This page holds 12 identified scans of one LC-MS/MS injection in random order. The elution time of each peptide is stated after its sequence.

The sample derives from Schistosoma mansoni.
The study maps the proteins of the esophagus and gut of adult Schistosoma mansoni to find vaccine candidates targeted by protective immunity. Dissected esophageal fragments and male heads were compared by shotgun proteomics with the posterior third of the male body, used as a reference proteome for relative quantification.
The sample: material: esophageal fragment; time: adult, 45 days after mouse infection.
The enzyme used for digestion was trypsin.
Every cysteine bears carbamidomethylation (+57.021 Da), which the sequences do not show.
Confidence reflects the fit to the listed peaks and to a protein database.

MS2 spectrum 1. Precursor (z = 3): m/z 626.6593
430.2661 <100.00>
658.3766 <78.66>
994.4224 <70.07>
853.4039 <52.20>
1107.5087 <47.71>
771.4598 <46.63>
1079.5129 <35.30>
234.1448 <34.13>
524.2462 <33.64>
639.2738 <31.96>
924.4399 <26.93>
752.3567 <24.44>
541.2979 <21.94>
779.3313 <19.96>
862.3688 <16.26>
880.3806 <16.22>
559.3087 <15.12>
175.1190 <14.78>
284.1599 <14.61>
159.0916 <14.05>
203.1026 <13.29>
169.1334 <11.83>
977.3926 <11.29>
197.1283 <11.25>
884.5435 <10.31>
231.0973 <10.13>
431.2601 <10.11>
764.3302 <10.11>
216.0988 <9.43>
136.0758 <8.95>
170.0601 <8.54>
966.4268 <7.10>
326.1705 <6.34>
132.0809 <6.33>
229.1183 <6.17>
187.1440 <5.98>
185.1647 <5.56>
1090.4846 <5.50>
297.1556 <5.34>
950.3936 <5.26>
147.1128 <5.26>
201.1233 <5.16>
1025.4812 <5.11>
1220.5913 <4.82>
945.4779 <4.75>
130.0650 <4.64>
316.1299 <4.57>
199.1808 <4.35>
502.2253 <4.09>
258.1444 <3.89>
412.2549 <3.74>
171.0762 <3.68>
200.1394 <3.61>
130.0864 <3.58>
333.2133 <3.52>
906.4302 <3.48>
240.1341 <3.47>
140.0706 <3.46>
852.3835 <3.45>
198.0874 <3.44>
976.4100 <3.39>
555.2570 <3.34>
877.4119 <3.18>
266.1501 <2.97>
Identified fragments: {"y1-NH3+": 130.0864, "Imm-Y": 136.0758, "y1+": 147.1128, "internal PV-CO": 169.1334, "internal PV": 197.1283, "internal NT-H2O": 198.0874, "internal VE-CO": 201.1233, "a2+": 203.1026, "internal NT": 216.0988, "internal VE": 229.1183, "b2+": 231.0973, "y2+": 234.1448, "internal PVS-H2O": 266.1501, "internal PVS": 284.1599, "internal VEP": 326.1705, "y3+": 333.2133, "y4-H2O+": 412.2549, "y4+": 430.2661, "b4+": 502.2253, "y5-H2O+": 541.2979, "y5+": 559.3087, "y6+": 658.3766, "y7+": 771.4598, "b6+": 779.3313, "a7+": 852.3835, "b7-H2O+": 862.3688, "b7+": 880.3806, "y8+": 884.5435, "a8+": 966.4268, "b8-H2O+": 976.4100, "b8-NH3+": 977.3926, "b8+": 994.4224, "a9+": 1079.5129, "b9-NH3+": 1090.4846, "b9+": 1107.5087, "b10+": 1220.5913}
Best candidate: TEDRYNTNLIVEPVSK
Estimated probability: 0.99
Likely co-fragmented peptide: WEKPAQNTATLDSFDR (3+, m/z 626.97): y1+ 175.1190, b2+ 316.1299, y4+ 524.2462, y5+ 639.2738, y6+ 752.3567, y7+ 853.4039, y8+ 924.4399
RT: 41.2 min

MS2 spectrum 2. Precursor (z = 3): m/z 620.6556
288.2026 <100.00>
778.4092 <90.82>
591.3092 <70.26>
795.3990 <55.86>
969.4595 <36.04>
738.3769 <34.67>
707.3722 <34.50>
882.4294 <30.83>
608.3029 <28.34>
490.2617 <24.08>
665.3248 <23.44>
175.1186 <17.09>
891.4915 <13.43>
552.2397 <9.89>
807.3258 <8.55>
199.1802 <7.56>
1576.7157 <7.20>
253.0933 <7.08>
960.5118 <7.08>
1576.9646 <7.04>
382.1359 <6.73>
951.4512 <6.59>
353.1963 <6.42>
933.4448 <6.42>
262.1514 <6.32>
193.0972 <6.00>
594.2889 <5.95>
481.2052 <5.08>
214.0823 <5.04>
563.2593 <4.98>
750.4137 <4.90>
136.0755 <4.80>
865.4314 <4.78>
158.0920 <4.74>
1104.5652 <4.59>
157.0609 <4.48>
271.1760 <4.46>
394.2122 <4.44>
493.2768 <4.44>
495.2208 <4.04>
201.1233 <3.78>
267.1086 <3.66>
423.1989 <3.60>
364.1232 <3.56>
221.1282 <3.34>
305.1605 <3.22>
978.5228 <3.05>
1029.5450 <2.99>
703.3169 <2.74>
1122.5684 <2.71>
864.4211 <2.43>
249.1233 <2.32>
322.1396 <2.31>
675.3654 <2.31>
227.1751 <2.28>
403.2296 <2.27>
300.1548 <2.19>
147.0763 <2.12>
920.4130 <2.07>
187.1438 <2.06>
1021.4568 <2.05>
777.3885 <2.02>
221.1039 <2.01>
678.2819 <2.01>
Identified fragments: {"y1-NH3+": 158.0920, "y1+": 175.1186, "a2+": 199.1802, "internal LS": 201.1233, "internal FT-CO": 221.1282, "b2+": 227.1751, "internal FT": 249.1233, "internal HD": 253.0933, "internal EH": 267.1086, "y2-NH3+": 271.1760, "y2+": 288.2026, "internal EHD-H2O": 364.1232, "internal EHD": 382.1359, "y3+": 403.2296, "internal HDVA": 423.1989, "internal EHDV": 481.2052, "y4+": 490.2617, "b4+": 493.2768, "internal IEHD": 495.2208, "y5+": 591.3092, "b5+": 608.3029, "b6+": 707.3722, "y6+": 738.3769, "a7+": 750.4137, "y7-H2O+": 777.3885, "b7+": 778.4092, "y7+": 795.3990, "y8-H2O+": 864.4211, "y8+": 882.4294, "b8+": 891.4915, "y9-H2O+": 951.4512, "b9-H2O+": 960.5118, "y9+": 969.4595, "b9+": 978.5228, "b11-H2O+": 1104.5652, "b11+": 1122.5684}
Best candidate: IIEHDVALSSGFTSDLR
Estimated probability: 0.99
RT: 49.7 min

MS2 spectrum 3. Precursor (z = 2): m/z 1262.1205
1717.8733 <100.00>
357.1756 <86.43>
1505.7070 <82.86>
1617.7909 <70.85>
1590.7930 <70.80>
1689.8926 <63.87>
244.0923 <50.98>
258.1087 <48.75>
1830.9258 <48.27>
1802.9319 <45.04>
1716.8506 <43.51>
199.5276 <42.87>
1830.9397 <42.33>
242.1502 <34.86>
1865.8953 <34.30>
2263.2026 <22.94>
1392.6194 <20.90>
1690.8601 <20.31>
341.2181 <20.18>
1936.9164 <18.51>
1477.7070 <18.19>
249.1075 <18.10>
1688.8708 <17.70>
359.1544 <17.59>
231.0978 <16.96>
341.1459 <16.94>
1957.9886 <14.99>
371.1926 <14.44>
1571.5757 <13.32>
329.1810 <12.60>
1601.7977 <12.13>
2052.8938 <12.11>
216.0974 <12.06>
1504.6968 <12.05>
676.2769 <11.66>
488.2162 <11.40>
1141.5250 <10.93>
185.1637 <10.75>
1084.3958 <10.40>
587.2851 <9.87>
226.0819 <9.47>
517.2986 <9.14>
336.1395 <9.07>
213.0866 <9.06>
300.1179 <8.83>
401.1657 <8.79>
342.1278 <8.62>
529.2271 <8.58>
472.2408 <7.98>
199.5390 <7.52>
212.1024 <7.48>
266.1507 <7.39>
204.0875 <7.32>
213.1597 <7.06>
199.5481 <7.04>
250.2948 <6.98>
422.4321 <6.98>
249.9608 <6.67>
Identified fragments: {"a2+": 216.0974, "b2-H2O+": 226.0819, "y2-H2O+": 231.0978, "b2+": 244.0923, "y2+": 249.1075, "a3+": 329.1810, "y3+": 336.1395, "internal QET-H2O": 341.1459, "internal VIQ": 341.2181, "b3+": 357.1756, "internal QET": 359.1544, "internal IQE": 371.1926, "internal IQET": 472.2408, "b4+": 488.2162, "b5+": 587.2851, "y6-H2O+": 676.2769, "b10+": 1141.5250, "b13+": 1504.6968, "b14+": 1617.7909, "a15+": 1688.8708, "b15+": 1716.8506, "y16+": 1865.8953, "b17+": 1957.9886}
Best candidate: NEIMVAPDRDYSLIVIQETSTE
Estimated probability: 0.99
RT: 67.7 min

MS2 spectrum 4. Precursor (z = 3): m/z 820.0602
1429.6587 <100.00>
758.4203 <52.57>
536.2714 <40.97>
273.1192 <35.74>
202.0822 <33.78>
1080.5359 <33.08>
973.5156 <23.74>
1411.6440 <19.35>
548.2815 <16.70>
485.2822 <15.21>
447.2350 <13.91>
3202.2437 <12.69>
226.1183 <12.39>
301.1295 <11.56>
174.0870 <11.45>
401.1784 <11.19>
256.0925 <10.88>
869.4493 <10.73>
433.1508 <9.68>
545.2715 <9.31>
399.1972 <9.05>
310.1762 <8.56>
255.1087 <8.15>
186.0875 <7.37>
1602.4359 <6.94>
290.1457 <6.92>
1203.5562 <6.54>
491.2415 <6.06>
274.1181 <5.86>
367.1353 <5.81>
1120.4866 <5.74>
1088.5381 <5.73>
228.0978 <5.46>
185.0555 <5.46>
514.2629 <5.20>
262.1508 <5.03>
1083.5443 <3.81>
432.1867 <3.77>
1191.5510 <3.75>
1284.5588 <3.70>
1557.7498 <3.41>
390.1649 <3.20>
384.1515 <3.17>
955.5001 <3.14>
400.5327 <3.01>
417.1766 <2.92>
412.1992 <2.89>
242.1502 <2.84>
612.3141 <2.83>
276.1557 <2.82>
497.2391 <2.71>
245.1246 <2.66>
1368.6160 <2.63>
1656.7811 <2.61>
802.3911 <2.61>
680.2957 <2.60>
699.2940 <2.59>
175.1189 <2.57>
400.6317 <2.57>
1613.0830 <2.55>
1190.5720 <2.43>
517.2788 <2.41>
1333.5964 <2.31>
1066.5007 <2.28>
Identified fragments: {"a2+": 174.0870, "b2-NH3+": 185.0555, "b2+": 202.0822, "internal QL": 242.1502, "a3+": 245.1246, "b3-H2O+": 255.1087, "b3-NH3+": 256.0925, "b3+": 273.1192, "internal SW": 274.1181, "internal WN": 301.1295, "y2+": 310.1762, "b4-NH3+": 384.1515, "b4+": 401.1784, "y3+": 447.2350, "b5-NH3+": 497.2391, "b5+": 514.2629, "y4+": 548.2815, "internal PITHY": 612.3141, "y6+": 758.4203, "y9-H2O+": 955.5001, "y9+": 973.5156, "y10+": 1088.5381, "y11+": 1203.5562, "y13-H2O+": 1411.6440, "y13+": 1429.6587, "y14+": 1557.7498}
Best candidate: NSAQLSWNKPEDDGGTPITHYK
Estimated probability: 0.99
RT: 39.0 min

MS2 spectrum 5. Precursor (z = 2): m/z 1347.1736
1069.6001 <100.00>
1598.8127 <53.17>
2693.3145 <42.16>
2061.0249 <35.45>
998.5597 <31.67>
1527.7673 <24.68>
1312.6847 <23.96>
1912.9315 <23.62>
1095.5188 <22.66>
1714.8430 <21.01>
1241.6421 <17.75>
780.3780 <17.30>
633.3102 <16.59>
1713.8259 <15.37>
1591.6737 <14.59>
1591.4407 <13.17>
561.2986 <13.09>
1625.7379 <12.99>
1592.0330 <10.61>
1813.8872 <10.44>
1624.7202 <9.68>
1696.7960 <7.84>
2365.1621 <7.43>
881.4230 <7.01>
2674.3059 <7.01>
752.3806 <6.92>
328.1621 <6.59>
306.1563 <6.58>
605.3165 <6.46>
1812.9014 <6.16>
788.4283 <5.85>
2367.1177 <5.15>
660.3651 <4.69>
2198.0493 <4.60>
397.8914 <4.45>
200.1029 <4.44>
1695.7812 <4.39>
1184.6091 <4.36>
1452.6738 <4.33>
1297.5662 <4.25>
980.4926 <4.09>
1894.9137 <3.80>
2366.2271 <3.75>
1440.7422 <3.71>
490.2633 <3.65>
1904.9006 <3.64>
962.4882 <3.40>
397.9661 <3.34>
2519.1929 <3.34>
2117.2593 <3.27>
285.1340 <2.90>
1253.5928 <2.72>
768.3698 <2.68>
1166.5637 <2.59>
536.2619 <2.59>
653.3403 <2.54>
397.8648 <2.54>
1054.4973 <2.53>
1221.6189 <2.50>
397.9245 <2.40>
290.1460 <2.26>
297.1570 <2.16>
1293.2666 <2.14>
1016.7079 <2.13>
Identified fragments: {"b2+": 200.1029, "internal HF": 285.1340, "y2+": 290.1460, "internal QPA": 297.1570, "internal PAH": 306.1563, "b3+": 328.1621, "y4+": 490.2633, "y5+": 561.2986, "a6+": 605.3165, "b6+": 633.3102, "internal PAHFTV": 653.3403, "y6+": 660.3651, "a7+": 752.3806, "b7+": 780.3780, "y7+": 788.4283, "b8+": 881.4230, "b9-H2O+": 962.4882, "b9+": 980.4926, "y9+": 998.5597, "y10+": 1069.6001, "b10+": 1095.5188, "b11+": 1166.5637, "y11+": 1184.6091, "y12+": 1241.6421, "b12+": 1253.5928, "y13+": 1312.6847, "y14+": 1440.7422, "b14+": 1452.6738, "y15+": 1527.7673, "y16+": 1598.8127, "b16+": 1624.7202, "b17+": 1695.7812, "y17-NH3+": 1696.7960, "y17+": 1713.8259, "y17+ 13C": 1714.8430, "y18+": 1812.9014, "y20+": 2061.0249, "y21+": 2198.0493, "b25+": 2519.1929, "precursor+": 2693.3145}
Best candidate: AQQPAHFTVDASQAGDAPIQVATVDR
Estimated probability: 0.99
RT: 48.4 min

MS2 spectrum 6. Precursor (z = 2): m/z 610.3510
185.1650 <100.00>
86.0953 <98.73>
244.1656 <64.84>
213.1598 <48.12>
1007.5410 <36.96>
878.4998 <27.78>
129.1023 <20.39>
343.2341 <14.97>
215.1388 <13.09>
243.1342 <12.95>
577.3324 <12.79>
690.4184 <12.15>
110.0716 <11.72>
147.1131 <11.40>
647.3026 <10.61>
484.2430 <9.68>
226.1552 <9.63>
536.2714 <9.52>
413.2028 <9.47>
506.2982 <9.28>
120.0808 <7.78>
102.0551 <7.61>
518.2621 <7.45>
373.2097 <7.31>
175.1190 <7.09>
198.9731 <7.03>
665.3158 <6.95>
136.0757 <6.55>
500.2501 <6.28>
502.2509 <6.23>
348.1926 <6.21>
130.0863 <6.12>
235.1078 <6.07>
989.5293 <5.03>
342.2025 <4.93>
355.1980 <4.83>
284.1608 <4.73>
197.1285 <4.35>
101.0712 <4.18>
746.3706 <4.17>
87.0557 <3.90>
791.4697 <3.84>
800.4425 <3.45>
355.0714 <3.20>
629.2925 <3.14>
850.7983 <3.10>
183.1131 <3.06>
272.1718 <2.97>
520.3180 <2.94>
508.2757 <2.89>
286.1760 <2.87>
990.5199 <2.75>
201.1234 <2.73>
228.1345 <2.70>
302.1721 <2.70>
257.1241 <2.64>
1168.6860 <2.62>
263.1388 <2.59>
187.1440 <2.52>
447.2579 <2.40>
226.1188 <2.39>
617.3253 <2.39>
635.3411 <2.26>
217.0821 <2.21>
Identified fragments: {"Imm-L/I": 86.0953, "Imm-E": 102.0551, "y1-H2O+": 129.1023, "y1-NH3+": 130.0863, "Imm-Y": 136.0757, "y1+": 147.1131, "a2+": 185.1650, "internal TL-CO": 187.1440, "internal VP": 197.1285, "b2+": 213.1598, "internal TL": 215.1388, "internal ES": 217.0821, "y2-H2O+": 226.1552, "internal AY": 235.1078, "internal LE": 243.1342, "y2+": 244.1656, "internal YV": 263.1388, "internal STL-H2O": 284.1608, "internal TLA": 286.1760, "internal STL": 302.1721, "b3+": 342.2025, "y3+": 343.2341, "internal LAY": 348.1926, "internal STLA": 373.2097, "internal LAYV": 447.2579, "y4+": 506.2982, "y5+": 577.3324, "y6+": 690.4184, "y7+": 791.4697, "y8+": 878.4998, "y9-H2O+": 989.5293, "y9-NH3+": 990.5199, "y9+": 1007.5410}
Best candidate: VLESTLAYVPK
Estimated probability: 0.99
RT: 48.2 min

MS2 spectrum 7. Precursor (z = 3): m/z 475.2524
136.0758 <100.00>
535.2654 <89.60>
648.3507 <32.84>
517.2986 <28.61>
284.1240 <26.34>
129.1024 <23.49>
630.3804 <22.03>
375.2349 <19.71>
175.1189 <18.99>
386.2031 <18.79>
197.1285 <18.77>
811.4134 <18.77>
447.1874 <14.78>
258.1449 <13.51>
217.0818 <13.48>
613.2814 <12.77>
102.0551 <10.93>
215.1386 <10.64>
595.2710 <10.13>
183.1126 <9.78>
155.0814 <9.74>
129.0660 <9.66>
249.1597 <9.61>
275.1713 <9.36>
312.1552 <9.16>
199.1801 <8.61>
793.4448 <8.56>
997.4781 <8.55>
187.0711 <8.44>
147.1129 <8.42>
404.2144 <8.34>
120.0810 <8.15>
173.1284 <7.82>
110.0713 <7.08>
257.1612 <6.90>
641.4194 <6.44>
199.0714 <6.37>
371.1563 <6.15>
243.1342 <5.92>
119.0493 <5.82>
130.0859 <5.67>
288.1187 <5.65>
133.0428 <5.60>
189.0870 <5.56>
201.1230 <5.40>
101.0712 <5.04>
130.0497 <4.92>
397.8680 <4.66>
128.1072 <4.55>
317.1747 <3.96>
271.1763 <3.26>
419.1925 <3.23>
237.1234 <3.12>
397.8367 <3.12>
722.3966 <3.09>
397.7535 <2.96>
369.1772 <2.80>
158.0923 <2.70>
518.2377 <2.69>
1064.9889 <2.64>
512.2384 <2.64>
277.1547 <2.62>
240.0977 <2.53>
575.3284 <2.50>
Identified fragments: {"Imm-Q": 101.0712, "a1+": 102.0551, "y1-H2O+": 129.1024, "y1-NH3+": 130.0859, "Imm-Y": 136.0758, "y1+": 147.1129, "a2+": 215.1386, "b2+": 243.1342, "y2-H2O+": 257.1612, "y2-NH3+": 258.1449, "y2+": 275.1713, "internal SEA": 288.1187, "b3-H2O+": 312.1552, "y3-H2O+": 386.2031, "y3+": 404.2144, "b5-H2O+": 512.2384, "y4+": 517.2986, "b6-H2O+": 613.2814, "y5+": 630.3804, "y6+": 793.4448}
Best candidate: EISEATYLIEQK
Estimated probability: 0.90
RT: 48.0 min

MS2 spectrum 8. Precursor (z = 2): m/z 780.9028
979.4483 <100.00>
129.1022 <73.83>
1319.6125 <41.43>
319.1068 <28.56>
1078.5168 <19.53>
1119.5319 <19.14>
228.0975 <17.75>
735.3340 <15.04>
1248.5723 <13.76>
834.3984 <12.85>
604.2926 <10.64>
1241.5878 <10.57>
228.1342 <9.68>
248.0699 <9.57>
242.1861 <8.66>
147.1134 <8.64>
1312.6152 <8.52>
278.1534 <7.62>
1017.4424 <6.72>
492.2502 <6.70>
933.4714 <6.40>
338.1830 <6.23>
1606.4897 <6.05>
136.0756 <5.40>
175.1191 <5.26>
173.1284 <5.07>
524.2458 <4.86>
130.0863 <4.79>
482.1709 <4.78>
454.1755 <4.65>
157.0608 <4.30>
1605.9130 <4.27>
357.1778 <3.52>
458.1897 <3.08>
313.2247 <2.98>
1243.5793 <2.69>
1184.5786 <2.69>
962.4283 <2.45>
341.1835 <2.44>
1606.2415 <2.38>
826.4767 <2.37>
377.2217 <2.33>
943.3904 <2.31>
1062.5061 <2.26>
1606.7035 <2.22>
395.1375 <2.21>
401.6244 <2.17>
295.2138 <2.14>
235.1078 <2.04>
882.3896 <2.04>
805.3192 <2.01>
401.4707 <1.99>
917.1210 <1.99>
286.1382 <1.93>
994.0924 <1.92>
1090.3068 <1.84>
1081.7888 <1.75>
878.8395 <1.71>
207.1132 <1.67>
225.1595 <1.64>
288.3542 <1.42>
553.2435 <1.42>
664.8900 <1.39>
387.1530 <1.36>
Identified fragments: {"y1-H2O+": 129.1022, "y1-NH3+": 130.0863, "y1+": 147.1134, "b2-NH3+": 225.1595, "b2+": 242.1861, "y2+": 278.1534, "internal GEV": 286.1382, "b3-H2O+": 295.2138, "b3+": 313.2247, "y3+": 377.2217, "internal AEGE": 387.1530, "internal VNED": 458.1897, "y4+": 492.2502, "y6+": 735.3340, "b8+": 826.4767, "y7+": 834.3984, "y8+": 933.4714, "y9+": 1062.5061, "y10+": 1119.5319, "b11+": 1184.5786, "y11+": 1248.5723, "y12+": 1319.6125}
Best candidate: LKAEGEVVNEDVMK
Estimated probability: 0.99
RT: 34.7 min

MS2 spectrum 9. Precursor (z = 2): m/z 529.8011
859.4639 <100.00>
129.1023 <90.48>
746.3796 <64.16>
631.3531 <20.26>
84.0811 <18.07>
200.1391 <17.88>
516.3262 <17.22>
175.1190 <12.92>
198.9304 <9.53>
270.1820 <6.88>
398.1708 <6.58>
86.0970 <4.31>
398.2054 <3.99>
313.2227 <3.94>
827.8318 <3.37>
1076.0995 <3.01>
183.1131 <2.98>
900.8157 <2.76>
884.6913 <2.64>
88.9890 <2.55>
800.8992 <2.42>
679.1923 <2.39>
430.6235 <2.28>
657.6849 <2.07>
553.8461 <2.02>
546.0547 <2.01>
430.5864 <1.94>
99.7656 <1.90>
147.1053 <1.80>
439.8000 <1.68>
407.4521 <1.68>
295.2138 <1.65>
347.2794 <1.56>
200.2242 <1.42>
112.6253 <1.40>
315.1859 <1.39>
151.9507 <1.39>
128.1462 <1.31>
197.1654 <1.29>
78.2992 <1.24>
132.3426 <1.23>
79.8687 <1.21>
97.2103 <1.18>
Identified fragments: {"Imm-K-NH3": 84.0811, "Imm-L/I": 86.0970, "y1+": 175.1190, "b2-NH3+": 183.1131, "b2+": 200.1391, "b3-H2O+": 295.2138, "b3+": 313.2227, "y4+": 516.3262, "y5+": 631.3531, "y6+": 746.3796, "y7+": 859.4639}
Best candidate: AKIDDNVKR
Estimated probability: 0.99
RT: 15.4 min

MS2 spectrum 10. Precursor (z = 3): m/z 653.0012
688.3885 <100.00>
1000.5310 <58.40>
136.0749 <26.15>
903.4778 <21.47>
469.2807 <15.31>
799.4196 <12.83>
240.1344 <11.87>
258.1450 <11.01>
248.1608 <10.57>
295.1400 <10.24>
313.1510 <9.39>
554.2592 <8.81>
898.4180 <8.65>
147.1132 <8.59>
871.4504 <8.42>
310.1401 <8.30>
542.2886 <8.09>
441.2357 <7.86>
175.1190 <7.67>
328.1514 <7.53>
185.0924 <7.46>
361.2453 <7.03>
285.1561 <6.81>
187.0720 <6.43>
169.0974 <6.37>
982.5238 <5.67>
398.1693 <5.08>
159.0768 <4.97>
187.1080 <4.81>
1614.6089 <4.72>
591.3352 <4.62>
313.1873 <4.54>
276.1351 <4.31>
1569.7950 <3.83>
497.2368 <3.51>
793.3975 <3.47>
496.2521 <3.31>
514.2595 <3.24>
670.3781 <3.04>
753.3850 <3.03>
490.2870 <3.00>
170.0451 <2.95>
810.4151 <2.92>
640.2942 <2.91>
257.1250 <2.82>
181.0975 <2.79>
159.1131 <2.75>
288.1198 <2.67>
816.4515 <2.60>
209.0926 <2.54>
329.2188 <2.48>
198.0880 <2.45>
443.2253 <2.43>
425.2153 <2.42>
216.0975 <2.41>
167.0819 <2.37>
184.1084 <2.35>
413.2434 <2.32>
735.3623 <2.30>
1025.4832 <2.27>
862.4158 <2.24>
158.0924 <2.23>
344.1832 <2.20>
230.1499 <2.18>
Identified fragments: {"y1+": 147.1132, "internal SA": 159.0768, "a2+": 159.1131, "internal PS-H2O": 167.0819, "b2-H2O+": 169.0974, "internal PS": 185.0924, "internal GE": 187.0720, "b2+": 187.1080, "internal SQ-H2O": 198.0880, "internal SQ": 216.0975, "a3+": 230.1499, "b3-H2O+": 240.1344, "y2+": 248.1608, "internal NAA": 257.1250, "b3+": 258.1450, "internal AVN": 285.1561, "internal TGE": 288.1198, "internal PSQ-H2O": 295.1400, "internal PTE-H2O": 310.1401, "internal PSQ": 313.1510, "internal PTE": 328.1514, "internal TEL": 344.1832, "y3+": 361.2453, "internal PTEL": 441.2357, "y4+": 490.2870, "b6+": 542.2886, "y5+": 591.3352, "internal PSQPTE": 640.2942, "y6-H2O+": 670.3781, "y6+": 688.3885, "y15-NH3++": 735.3623, "b9-H2O+": 753.3850, "y7-NH3+": 799.4196, "b10-H2O+": 810.4151, "y7+": 816.4515, "y8+": 903.4778, "y9-H2O+": 982.5238, "y9+": 1000.5310}
Best candidate: VSAVNAAGTGEPSQPTELTK
Estimated probability: 0.99
RT: 36.2 min

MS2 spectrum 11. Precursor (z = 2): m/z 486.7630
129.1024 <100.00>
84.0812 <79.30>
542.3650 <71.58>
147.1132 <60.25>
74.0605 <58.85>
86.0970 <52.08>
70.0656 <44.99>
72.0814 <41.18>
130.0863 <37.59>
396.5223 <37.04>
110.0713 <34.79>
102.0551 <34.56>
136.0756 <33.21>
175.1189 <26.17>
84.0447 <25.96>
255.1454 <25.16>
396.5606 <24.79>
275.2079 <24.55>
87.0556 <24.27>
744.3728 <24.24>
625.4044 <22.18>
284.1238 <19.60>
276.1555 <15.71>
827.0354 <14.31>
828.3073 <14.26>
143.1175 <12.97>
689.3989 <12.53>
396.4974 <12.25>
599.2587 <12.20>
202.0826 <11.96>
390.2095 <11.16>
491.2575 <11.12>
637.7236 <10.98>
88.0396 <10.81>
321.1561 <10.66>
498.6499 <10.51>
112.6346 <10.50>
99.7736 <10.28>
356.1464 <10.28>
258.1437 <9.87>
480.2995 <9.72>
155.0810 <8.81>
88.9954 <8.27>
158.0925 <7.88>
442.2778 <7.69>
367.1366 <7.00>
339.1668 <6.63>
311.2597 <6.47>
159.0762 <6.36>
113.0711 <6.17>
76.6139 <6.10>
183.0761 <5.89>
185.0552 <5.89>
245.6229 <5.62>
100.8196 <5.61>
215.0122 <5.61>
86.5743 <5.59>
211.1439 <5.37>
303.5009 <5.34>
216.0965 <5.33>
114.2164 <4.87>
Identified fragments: {"Imm-P": 70.0656, "Imm-T": 74.0605, "a1+": 84.0447, "Imm-K-NH3": 84.0812, "Imm-L/I": 86.0970, "y1-H2O+": 129.1024, "y1-NH3+": 130.0863, "y1+": 147.1132, "a2+": 155.0810, "b2+": 183.0761, "y2+": 275.2079, "b3+": 284.1238, "y5+": 542.3650, "y6-CH4SO+": 625.4044, "y6+": 689.3989}
Best candidate: (-17.03)-QATM(+15.99)GPLKK
Estimated probability: 0.99
RT: 22.1 min

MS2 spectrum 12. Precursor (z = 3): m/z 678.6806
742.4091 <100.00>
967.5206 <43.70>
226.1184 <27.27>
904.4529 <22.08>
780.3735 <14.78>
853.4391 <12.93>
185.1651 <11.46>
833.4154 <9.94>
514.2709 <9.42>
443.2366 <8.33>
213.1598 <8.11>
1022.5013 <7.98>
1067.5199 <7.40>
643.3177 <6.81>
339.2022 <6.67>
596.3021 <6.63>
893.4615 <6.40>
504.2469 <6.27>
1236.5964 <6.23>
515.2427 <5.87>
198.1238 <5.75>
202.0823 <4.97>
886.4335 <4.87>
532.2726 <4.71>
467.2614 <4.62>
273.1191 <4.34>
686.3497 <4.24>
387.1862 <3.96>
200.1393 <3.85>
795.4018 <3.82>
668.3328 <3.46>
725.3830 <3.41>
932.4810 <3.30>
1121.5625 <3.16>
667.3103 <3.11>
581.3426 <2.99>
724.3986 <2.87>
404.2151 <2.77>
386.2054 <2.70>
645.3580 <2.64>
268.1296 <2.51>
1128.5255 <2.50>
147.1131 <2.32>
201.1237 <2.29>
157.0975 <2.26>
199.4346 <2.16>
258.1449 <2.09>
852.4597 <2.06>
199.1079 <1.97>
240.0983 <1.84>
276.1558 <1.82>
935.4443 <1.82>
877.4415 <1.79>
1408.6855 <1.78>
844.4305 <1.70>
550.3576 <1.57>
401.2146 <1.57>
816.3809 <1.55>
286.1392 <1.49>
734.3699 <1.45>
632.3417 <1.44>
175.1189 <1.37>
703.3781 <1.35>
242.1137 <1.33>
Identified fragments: {"y1+": 147.1131, "internal PQ-CO": 198.1238, "internal AK": 200.1393, "b2+": 202.0823, "internal PQ": 226.1184, "y2-H2O+": 258.1449, "internal PST-H2O": 268.1296, "b3+": 273.1191, "y2+": 276.1558, "internal PST": 286.1392, "internal QPL": 339.2022, "y3-H2O+": 386.2054, "y3-NH3+": 387.1862, "b4+": 401.2146, "y3+": 404.2151, "internal QPLQ": 467.2614, "internal PSTFA": 504.2469, "y4-NH3+": 515.2427, "y4+": 532.2726, "internal PLQQE": 596.3021, "y5+": 645.3580, "internal PSTFAY": 667.3103, "b7-H2O+": 668.3328, "b7+": 686.3497, "y6-H2O+": 724.3986, "y6+": 742.4091, "b8+": 833.4154, "y7-H2O+": 852.4597, "y7-NH3+": 853.4391, "b9+": 904.4529, "y8+": 967.5206, "b10+": 1067.5199}
Best candidate: SNAKPSTFAYPQPLQQEK
Estimated probability: 0.99
RT: 38.6 min